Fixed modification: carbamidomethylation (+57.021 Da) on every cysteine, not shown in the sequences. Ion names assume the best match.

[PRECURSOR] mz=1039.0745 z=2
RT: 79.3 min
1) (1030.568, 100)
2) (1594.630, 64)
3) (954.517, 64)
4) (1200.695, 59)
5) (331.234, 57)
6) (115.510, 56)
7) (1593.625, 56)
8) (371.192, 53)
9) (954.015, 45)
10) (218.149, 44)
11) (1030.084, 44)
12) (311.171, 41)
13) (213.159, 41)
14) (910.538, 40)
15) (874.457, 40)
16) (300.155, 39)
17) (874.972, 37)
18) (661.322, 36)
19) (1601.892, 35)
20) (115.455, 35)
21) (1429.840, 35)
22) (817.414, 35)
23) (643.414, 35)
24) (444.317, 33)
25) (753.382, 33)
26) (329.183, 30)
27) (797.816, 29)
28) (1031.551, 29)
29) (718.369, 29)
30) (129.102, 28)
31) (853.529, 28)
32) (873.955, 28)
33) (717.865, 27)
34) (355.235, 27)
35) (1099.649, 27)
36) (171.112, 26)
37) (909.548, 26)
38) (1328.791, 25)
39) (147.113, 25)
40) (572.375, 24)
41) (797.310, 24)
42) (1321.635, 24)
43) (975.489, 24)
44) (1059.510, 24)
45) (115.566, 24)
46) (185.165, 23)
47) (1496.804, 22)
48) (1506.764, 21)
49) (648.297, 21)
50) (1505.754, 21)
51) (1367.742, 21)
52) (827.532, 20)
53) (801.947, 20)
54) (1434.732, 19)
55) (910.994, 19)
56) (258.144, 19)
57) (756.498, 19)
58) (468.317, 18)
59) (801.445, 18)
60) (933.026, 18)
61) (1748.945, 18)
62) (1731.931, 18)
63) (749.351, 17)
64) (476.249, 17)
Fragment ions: 147.113 y1 +K | 218.149 y2 +A | 331.234 y3 +L | 444.317 y4 +I | 572.375 y5 +Q | 643.414 y6 +A | 756.498 y7 +L | 827.532 y8 +A | 1099.649 y11 +NSA | 1200.695 y12 +T | 1328.791 y13 +K | 1429.840 y14 +T | 1601.892 y16 +GD | 801.445 y16^2 | 1748.945 y17 +F | 874.972 y17^2 | 954.015 y19^2 +SA | 171.112 b2 +AV | 258.144 b3 +S | 329.183 b4 +A | 476.249 b5 +F | 648.297 b7 +GD | 749.351 b8 +T | 1321.635 b14 | 661.322 b14^2 | 1434.732 b15 +L | 717.865 b15^2 | 1505.754 b16 +A | 753.382 b16^2 | 817.414 b17^2 +Q | 873.955 b18^2 +I | 129.102 y1-18 | 1731.931 y17-17 | 311.171 b4-18 | 355.235 int. QIL | 718.369 b15^2+i | 801.947 y16^2+i | 874.457 b18^2+i | 954.517 y19^2+i | 1506.764 b16+i
Peptide: AVSAFGDTKTNSAALAQILAK - good
Error: +6.2 ppm | Bond coverage: 16 of 20

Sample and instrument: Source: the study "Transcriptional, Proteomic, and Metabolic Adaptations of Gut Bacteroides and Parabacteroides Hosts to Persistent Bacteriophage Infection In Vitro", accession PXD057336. The proteins underwent trypsin digestion. Instrument: Orbitrap Exploris 480; fragmentation: HCD.